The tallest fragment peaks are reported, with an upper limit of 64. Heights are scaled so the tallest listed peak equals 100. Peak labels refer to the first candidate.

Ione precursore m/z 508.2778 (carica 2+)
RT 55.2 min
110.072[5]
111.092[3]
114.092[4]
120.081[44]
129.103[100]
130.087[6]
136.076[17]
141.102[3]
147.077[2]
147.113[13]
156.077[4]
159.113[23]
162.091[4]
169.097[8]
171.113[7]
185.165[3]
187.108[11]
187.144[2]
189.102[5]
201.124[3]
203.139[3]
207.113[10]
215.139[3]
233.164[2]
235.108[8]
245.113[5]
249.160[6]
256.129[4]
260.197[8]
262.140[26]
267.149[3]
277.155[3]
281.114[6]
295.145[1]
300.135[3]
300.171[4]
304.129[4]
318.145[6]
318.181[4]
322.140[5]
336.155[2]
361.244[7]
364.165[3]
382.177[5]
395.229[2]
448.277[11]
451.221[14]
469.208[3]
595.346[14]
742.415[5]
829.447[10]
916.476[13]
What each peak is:
120.081,immonium F
129.103,y1-18
130.087,y1-17
147.113,y1
159.113,a2
169.097,b2-18
187.108,b2
256.129,b3-18
260.197,y2
304.129,int. SSF-18
318.145,int. FST-18
322.140,int. SSF
336.155,int. FST
361.244,y3
364.165,int. SFF-18
382.177,int. SFF
448.277,y4
469.208,int. SSFF
595.346,y5
742.415,y6
829.447,y7
916.476,y8
Potential peptides:
#1 VSSFFSTLK: 0.99
Mods: none | Cleavages seen: 8 of 8 | Protein: Apolipoprotein A-IV (APOA4, F6RZ27) | Position in protein: 354-362 | Protein's organism: Equus caballus | Order not fixed by the main ion series: none

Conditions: Material from Equus caballus was analysed. The sample: material: synovial fluid; extract: ProteoMiner depleted. Enzyme used for proteolysis: trypsin. Analysis was carried out on Q Exactive.